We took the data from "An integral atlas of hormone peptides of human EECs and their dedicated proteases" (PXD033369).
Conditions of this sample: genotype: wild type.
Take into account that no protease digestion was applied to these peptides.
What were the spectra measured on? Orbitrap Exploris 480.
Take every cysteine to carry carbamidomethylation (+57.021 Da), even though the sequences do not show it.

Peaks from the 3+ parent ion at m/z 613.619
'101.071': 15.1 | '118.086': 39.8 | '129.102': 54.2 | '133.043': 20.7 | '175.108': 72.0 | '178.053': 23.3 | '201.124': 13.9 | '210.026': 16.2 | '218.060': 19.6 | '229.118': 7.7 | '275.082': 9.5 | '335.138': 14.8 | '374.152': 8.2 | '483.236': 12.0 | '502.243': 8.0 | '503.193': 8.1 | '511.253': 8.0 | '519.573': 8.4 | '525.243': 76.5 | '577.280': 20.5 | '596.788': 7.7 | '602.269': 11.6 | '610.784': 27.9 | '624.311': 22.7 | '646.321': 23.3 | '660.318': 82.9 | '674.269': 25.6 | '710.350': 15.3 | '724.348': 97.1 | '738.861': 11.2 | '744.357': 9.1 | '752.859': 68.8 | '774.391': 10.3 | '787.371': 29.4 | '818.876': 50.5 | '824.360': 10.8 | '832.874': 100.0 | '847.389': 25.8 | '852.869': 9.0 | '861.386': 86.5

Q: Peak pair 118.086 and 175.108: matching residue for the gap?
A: Spacing 57.022 -> glycine (G), residue mass 57.021.

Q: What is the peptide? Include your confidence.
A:
#1 CQNRDVRQYVQGCGV - secure

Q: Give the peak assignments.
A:
101.071,imm. Q
118.086,y1
133.043,a1
175.108,y2
218.060,int(GC)
275.082,int(GCG)
335.138,y3
374.152,y4-18
503.193,y5-17
525.243,y9-17^2
610.784,b9^2
660.318,b10^2
674.269,b5
710.350,y12-17^2
724.348,b11^2
752.859,b12^2
824.360,b13-17^2
832.874,b13^2
852.869,b14-17^2
861.386,b14^2

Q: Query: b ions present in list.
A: b5, b9, b10, b11, b12, b13 and b14.